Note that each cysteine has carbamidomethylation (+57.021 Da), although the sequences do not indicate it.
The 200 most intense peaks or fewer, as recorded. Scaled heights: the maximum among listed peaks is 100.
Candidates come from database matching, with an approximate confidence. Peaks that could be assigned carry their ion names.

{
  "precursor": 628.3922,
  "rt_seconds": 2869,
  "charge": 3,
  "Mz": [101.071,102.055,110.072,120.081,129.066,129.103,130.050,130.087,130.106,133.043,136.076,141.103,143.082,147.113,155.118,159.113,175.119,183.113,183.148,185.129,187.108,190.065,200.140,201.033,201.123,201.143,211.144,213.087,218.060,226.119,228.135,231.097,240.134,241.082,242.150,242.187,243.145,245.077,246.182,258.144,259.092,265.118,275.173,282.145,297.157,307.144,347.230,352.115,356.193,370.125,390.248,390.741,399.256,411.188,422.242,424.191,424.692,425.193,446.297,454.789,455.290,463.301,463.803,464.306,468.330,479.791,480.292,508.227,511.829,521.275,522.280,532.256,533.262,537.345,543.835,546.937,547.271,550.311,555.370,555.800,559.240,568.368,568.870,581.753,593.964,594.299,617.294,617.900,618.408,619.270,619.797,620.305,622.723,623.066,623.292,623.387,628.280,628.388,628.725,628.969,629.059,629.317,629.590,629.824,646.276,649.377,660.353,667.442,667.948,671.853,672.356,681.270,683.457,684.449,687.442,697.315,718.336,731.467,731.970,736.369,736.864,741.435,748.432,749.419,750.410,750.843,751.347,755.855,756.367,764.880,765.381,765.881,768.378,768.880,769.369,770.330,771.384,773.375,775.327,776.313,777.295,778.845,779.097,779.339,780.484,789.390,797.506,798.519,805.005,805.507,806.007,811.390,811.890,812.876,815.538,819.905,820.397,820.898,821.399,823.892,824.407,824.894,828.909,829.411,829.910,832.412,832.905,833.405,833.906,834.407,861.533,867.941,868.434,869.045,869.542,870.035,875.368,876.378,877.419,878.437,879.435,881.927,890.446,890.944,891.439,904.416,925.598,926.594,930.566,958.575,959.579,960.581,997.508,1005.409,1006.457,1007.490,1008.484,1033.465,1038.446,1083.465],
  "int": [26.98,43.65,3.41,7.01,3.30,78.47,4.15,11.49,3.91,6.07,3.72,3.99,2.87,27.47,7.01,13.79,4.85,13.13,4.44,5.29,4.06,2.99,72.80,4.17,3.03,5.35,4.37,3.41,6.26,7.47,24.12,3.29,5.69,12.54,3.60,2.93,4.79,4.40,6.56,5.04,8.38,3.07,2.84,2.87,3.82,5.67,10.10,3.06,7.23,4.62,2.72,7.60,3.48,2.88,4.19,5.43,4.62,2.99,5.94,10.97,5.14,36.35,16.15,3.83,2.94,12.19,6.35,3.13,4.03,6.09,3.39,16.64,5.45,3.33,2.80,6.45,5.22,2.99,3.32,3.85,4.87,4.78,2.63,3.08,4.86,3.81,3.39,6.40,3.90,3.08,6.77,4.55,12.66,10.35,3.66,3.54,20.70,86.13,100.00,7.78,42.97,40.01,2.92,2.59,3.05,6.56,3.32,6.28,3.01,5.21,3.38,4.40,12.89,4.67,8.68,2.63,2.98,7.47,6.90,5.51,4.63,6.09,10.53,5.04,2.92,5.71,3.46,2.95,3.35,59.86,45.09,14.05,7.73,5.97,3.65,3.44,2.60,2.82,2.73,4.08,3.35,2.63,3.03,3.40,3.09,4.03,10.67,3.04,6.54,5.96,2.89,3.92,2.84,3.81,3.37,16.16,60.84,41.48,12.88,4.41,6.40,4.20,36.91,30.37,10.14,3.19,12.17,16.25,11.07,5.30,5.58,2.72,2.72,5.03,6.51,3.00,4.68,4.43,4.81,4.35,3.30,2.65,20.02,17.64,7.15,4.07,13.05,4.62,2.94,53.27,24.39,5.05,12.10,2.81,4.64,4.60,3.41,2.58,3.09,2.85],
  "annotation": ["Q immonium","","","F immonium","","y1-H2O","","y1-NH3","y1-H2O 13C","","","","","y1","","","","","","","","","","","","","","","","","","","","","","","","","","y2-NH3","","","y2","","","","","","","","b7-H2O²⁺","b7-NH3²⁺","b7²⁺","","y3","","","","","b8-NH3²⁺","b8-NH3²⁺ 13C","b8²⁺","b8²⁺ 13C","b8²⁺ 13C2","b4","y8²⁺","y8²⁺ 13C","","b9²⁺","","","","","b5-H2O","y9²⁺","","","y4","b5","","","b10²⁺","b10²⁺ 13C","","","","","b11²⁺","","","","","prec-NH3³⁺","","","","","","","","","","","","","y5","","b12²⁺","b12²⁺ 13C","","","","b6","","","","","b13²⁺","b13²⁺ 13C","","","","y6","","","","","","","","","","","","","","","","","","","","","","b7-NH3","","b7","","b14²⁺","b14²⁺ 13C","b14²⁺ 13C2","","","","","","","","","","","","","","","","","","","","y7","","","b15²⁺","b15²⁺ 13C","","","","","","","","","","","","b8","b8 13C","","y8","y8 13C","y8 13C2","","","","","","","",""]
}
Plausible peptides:
#1 RLVVSKNKPLVVQFQK, confident
Modifications: none | Formula: C87H151N25O21 | Cleavages seen: 12 of 15 | Residues whose order the peaks leave open: R1-V4
Probable second peptide in the scan: GGLSVIKPPTDEQQQRPQEEEEEEEDEKPQCK, charge 6, m/z 628.63; its peaks: 228.135 = b3, 307.144 = y2, 532.256 = y4, 660.353 = y5, 789.390 = y6, 1033.465 = y8

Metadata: The sample: material: tempeh; extract: SDS lysate, S-Trap tryptic peptides. Proteolysis was carried out with trypsin. Acquisition: HCD on Orbitrap Exploris 480.